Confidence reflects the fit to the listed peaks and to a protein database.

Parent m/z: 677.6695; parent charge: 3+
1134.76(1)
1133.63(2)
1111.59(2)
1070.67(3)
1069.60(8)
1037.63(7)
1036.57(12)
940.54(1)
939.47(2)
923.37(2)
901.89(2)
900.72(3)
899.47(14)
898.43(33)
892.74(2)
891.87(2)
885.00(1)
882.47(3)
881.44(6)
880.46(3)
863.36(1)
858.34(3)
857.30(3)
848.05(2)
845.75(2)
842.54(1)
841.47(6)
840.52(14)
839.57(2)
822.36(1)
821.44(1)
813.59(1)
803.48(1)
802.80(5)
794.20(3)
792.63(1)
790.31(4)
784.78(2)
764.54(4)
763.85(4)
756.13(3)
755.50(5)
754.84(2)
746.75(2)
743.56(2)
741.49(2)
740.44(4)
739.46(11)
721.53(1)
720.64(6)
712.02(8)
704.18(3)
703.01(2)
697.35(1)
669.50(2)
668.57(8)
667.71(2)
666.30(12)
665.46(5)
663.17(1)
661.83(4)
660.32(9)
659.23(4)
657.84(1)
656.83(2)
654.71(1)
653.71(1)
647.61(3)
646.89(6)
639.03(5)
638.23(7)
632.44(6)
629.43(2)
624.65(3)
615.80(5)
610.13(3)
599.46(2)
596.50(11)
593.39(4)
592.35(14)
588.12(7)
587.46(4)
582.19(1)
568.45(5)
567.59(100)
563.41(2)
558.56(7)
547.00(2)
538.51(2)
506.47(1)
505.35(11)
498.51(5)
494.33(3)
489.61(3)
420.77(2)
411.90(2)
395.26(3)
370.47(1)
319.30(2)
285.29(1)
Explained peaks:
- 319.30: y3 +SGR
- 505.35: y4 +W
- 592.35: y5 +S
- 739.46: y6 +F
- 840.52: y7 +T
- 939.47: y8 +V
- 1036.57: y9 +P
- 1133.63: y10 +P
- 567.59: y10^2
- 898.43: b9
- 498.51: b10^2 +P
- 547.00: b11^2 +P
- 596.50: b12^2 +V
- 646.89: b13^2 +T
- 880.46: b9-18
- 506.47: y4 isotope
- 593.39: y5 isotope
- 740.44: y6 isotope
- 841.47: y7 isotope
- 899.47: b9 isotope
- 940.54: y8 isotope
- 1037.63: y9 isotope
- 1134.76: y10 isotope
Suggested sequence: ADLKGPDSNPPVTFSWSGR 99%
Molecular formula: C90H135N25O29; Monoisotopic mass: 2029.9858 Da; Precursor error: +0.5 ppm; Intensity explained: 53%; Order not fixed by the main ion series: A1-N9, S17-R19

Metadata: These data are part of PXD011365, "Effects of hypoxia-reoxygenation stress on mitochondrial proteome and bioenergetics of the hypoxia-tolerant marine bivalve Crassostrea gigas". The sample was sourced from Magallana gigas. Conditions of this sample: material: gill mitochondria. The proteins underwent trypsin digestion. The data were collected using CID fragmentation. MS2 resolution: low (0.5 m/z tolerance).